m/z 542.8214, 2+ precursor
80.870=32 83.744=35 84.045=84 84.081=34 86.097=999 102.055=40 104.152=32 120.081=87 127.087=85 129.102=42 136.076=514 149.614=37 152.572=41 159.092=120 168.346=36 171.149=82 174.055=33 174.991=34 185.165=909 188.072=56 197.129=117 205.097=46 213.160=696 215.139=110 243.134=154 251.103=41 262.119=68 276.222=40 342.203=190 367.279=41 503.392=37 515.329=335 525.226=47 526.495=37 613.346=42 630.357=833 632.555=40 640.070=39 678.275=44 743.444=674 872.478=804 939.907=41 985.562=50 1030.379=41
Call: VLELDGGLRL (99%)
Modified residues: none; Elemental formula: C48H85N13O15; Calculated monoisotopic mass: 1083.6288 Da; Error: -0.5 ppm; Share of listed intensity explained: 74%; Backbone bonds with an ion: 5 of 9; Neutral mass: 1083.628 Da; Order not shown by the fragments: G6-L10
Assignments:
L/I immonium	86.097
a2	185.165
y6	630.357
y8	872.478
b2	213.160
y7	743.444
y5	515.329
b3	342.203
internal LE	243.134
internal LE-CO	215.139
E-H2O immonium	84.045
y9	985.562
E immonium	102.055

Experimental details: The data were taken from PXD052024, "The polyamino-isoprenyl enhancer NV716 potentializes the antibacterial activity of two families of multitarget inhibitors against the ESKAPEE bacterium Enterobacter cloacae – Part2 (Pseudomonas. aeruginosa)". The sample was taken from Pseudomonas aeruginosa BWHPSA046. Peptides were generated by digestion with trypsin. The mass spectrometer was Q Exactive Plus. The software merged each recognised isotope cluster into one peak at charge 1.